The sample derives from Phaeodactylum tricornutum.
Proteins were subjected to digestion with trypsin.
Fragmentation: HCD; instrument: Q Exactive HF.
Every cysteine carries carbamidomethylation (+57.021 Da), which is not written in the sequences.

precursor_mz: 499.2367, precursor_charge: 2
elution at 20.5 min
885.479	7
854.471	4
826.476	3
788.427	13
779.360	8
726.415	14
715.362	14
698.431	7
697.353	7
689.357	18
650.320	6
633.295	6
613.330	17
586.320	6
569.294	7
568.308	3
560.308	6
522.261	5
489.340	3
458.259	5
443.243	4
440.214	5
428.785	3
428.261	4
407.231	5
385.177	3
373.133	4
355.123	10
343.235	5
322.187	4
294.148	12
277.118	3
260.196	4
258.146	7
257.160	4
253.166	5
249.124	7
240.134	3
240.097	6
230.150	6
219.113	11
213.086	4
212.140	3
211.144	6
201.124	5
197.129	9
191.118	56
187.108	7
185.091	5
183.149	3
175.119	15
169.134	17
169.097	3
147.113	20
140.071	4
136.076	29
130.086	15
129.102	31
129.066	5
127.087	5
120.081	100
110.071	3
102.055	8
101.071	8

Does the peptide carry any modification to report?
Yes, it carries oxidation on M7.

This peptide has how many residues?
It has 8 residues.

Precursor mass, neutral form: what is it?
996.459 Da, where the mass equals 2 times (m/z − 1.00728).

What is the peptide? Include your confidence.
AFEQDLM(ox)K
Confidence: 99%

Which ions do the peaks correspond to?
101.071 = Q immonium, 102.055 = E immonium, 120.081 = F immonium, 129.102 = y1-H2O, 130.086 = y1-NH3, 147.113 = y1, 191.118 = a2, 219.113 = b2, 230.150 = y2-CH4SO, 294.148 = y2, 343.235 = y3-CH4SO, 355.123 = int. EQD-H2O, 373.133 = int. EQD, 407.231 = y3, 458.259 = y4-CH4SO, 522.261 = y4, 586.320 = y5-CH4SO, 633.295 = y5-NH3, 650.320 = y5, 715.362 = y6-CH4SO, 779.360 = y6

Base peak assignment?
m/z 120.081 corresponds to F immonium, i.e. the immonium ion of phenylalanine.

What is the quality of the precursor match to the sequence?
The m/z should be 499.2366 in theory, so the error is +0.2 ppm.

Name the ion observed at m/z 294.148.
The signal at m/z 294.148 is annotated y2: the last 2 residues (MK), charge 1+.